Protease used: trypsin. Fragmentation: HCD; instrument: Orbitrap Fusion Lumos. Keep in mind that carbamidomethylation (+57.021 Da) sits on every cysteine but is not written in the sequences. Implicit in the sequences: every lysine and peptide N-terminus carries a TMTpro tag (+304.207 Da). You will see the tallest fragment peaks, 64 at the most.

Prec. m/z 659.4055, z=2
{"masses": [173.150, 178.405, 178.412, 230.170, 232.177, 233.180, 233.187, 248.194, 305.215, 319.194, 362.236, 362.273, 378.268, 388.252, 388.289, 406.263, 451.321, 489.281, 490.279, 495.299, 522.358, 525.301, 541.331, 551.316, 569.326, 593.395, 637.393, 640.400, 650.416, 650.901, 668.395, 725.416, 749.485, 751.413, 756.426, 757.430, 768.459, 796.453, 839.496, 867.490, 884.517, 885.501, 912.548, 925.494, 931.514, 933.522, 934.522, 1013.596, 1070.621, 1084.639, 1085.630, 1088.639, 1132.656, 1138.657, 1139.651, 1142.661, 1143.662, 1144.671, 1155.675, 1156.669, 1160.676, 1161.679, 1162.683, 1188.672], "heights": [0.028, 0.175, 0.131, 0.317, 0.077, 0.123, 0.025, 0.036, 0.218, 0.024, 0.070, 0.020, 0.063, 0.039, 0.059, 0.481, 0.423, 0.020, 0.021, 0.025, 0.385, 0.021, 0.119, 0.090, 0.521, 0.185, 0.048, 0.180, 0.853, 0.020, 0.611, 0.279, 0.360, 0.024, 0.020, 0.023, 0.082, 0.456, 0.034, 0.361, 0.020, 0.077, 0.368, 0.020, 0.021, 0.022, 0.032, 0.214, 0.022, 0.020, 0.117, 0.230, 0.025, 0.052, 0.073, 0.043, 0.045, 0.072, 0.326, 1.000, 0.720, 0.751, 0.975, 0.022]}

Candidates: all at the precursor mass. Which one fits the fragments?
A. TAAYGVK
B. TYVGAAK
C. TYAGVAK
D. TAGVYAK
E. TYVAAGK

Option B, TYVGAAK.

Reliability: 99%
Peak assignments: y(1) at 451.32, y(2) at 522.36, y(3) at 593.40, y(4) at 650.42, y(5) at 749.49, y(6) at 912.55, b(1) at 406.26, b(2) at 569.33, b(3) at 668.40, b(4) at 725.42, b(5) at 796.45, b(6) at 867.49, b(2)-H2O at 551.32, a(1) at 378.27, a(2) at 541.33, a(3) at 640.40, a(5) at 768.46, a(6) at 839.50, intact tag at 305.22